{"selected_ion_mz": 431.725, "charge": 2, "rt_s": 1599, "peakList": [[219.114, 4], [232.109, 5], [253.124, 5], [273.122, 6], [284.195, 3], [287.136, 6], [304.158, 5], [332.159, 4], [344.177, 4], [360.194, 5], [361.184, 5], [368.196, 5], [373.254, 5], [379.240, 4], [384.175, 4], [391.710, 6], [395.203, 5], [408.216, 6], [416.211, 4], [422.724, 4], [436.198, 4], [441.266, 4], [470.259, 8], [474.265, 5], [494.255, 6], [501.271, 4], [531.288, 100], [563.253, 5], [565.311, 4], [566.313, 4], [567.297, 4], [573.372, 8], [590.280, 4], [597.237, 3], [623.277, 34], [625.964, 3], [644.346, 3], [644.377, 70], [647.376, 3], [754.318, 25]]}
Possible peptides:
#1 SMLGLADR (99%)
Explained intensity: 50%
Cleavages seen: 4 of 7
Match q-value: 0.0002
From protein: DNA polymerase III subunit gamma/tau (dnaX, Q57FY0)
Residues: 250-257
Species: Brucella abortus
Residues the ladder does not order: S1-M2, A6-R8
Fragment ions: 273.12 y2-NH3; 284.20 internal LGL; 332.16 b3; 361.18 y3; 422.72 precursor-H2O++; 474.27 y4; 531.29 y5; 644.38 y6

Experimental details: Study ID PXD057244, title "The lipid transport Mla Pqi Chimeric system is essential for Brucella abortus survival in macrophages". Sample organism: Brucella abortus. Recorded for this sample: material: cell lysate; extract: Strep-tag affinity pull-down of MpcA (MagStrep XT beads). The peptides come from proteins digested with trypsin. Instrument | timsTOF Pro.